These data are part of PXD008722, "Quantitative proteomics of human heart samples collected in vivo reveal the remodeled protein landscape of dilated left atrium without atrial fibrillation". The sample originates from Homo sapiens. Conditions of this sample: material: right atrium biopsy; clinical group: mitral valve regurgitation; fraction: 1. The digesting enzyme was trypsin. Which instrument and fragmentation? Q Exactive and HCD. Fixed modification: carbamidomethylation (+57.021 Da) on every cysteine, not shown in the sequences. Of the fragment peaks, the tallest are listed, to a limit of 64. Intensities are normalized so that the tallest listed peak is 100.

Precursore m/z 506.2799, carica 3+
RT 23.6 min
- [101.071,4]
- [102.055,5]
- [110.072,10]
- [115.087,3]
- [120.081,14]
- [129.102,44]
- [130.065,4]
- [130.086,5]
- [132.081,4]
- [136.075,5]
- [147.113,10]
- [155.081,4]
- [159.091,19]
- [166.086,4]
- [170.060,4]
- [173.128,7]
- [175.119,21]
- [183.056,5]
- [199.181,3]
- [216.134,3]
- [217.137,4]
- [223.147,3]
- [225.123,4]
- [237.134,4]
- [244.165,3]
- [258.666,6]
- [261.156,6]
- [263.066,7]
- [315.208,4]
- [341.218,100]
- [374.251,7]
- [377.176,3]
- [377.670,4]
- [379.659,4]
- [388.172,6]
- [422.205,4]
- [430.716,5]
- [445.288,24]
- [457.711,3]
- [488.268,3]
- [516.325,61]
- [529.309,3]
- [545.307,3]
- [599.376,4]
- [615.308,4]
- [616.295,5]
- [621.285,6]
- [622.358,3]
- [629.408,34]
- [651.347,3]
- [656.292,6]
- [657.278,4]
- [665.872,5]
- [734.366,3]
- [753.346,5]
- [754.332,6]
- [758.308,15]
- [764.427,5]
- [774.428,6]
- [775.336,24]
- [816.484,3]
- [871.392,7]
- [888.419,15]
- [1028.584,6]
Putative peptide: WSSKGNDIIAAAKR
Match probability: 99%
Theoretical neutral mass: 1515.8158 Da
Cleavages seen: 9 of 13
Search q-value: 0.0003
Protein: Vinculin (VCL, P18206)
Position in protein: 980-993
Organism: Homo sapiens
Precursor neutral mass: 1515.818 Da
Order not shown by the fragments: S3-K4, G5-D7, A12-K13
Interpreted peaks:
* 159.091 = imm(W)
* 175.119 = y1
* 216.134 = int(SK)
* 223.147 = y4++
* 258.666 = y5++
* 315.208 = y6++
* 374.251 = y3
* 379.659 = b7-NH3++
* 388.172 = b7++
* 445.288 = y4
* 516.325 = y5
* 622.358 = y12++
* 629.408 = y6
* 665.872 = y13++
* 758.308 = b7-NH3
* 775.336 = b7
* 871.392 = b8-NH3
* 888.419 = b8
* 1028.584 = y10